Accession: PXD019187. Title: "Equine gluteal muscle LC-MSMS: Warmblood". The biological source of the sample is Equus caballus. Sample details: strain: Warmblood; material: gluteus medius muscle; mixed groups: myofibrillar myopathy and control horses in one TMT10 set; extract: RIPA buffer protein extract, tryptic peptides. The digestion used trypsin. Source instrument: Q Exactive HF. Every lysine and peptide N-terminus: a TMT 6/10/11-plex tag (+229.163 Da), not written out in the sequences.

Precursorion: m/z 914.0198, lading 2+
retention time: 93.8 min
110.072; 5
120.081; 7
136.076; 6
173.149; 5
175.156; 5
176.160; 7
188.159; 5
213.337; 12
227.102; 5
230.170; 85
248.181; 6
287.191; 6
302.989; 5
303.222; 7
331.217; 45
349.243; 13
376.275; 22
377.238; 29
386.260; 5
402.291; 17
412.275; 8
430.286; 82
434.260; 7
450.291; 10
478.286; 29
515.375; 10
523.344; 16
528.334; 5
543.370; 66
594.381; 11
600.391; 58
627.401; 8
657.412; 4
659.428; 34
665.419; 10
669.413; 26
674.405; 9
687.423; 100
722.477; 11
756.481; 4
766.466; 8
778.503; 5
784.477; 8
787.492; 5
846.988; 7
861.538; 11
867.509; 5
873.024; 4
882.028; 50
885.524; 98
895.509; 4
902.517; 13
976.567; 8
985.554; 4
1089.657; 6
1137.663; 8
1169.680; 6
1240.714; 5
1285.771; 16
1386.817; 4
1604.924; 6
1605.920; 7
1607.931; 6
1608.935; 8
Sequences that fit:
1) FTPVLDM[+15.9949]LAAFK 99%
Modifications: oxidation on M7
Theoretical neutral mass: 1826.0418 Da
Precursor error: -9.2 ppm
Backbone bonds with an ion: 10 of 11
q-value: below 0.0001
Protein's organism: Equus caballus
Precursor neutral mass: 1826.025 Da
Stretches of unproven order: P3-V4
Fragment matches: Imm-F (120.08), whole tag (230.17), a1 (349.24), y1 (376.28), b1 (377.24), a2 (450.29), b2 (478.29), y2 (523.34), y3 (594.38), y4 (665.42), b4 (674.41), y5 (778.50), b5 (787.49), y6-64 (861.54), parent-64^2 (882.03), b6 (902.52), y7-64 (976.57), b7-64 (985.55), y8-64 (1089.66), b9-64 (1169.68), b10-64 (1240.71), y10-64 (1285.77), y11-64 (1386.82)